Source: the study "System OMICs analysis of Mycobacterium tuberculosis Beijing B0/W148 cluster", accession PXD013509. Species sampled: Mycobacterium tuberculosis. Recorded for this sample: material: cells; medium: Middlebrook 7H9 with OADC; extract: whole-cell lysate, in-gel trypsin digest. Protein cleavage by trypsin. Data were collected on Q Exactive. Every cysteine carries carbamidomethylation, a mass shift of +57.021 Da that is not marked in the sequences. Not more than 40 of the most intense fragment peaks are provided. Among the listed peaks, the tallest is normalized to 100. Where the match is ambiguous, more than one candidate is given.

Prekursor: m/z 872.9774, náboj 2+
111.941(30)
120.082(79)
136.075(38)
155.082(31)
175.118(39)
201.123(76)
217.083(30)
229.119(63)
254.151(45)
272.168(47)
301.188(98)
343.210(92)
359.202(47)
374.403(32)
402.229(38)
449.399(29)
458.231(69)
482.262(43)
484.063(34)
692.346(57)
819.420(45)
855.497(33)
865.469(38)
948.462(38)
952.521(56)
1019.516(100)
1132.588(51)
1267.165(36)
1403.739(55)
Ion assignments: y(1) (175.118) | y(2) (272.168) | y(3) (343.210) | y(4) (458.231) | y(7) (819.420) | y(8) (948.462) | y(9) (1019.516) | y(10) (1132.588) | y(13) (1403.739) | b(2) (229.119) | b(5)-H2O (482.262) | a(2) (201.123) | immonium F (120.082)
Peptide call: DLIGTLLAELTFDAPR (near certain, 99%)
Mods: none
Molecular formula: C79H129N19O25
Calculated monoisotopic mass: 1743.9407 Da
Explained intensity: 54%
Cleavages seen: 10 of 15
Measured neutral mass: 1743.940 Da
Order not shown by the fragments: D1-L2, G4-L6, L10-F12